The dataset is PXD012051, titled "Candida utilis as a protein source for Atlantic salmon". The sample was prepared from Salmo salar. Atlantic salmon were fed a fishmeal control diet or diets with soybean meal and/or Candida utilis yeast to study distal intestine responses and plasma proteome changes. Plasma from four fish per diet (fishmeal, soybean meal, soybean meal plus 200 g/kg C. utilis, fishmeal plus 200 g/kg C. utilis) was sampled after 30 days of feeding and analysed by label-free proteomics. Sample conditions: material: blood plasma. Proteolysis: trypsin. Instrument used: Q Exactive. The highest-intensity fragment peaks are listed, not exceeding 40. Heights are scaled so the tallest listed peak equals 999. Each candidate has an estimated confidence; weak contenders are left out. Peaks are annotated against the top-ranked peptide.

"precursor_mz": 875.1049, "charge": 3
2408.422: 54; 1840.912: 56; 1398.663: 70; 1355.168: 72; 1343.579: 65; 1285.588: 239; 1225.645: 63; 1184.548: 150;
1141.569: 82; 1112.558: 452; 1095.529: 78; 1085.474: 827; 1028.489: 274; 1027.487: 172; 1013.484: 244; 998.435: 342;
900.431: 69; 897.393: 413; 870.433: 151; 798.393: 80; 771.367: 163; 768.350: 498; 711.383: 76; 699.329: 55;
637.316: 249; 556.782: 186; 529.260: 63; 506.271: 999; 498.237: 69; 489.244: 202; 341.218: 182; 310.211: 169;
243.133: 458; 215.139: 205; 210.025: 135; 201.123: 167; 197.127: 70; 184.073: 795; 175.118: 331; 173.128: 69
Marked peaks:
* 173.128 = VT-CO internal
* 175.118 = y1
* 201.123 = VT internal
* 215.139 = a2
* 243.133 = b2
* 489.244 = y4-NH3
* 506.271 = y4
* 637.316 = y5
* 699.329 = b7
* 768.350 = y6
* 798.393 = b8
* 897.393 = y7
* 998.435 = y8
* 1013.484 = b10
* 1085.474 = y9
* 1095.529 = b11-NH3
* 1112.558 = b11
* 1141.569 = y21(2+)
* 1184.548 = y10
* 1225.645 = b12
* 1285.588 = y11
* 1398.663 = y12
Assignment: LEVGGQDVTNVLLTVSTEMMPSFR
Assignment confidence: near certain
PTMs: none
Calculated mass: 2622.3033 Da
Precursor mass error: -4.0 ppm
Share of listed intensity explained: 69%
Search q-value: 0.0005
Organism: Salmo salar
Residues whose order the peaks leave open: L1-E2, G4-D7, T9-N10, P21-F23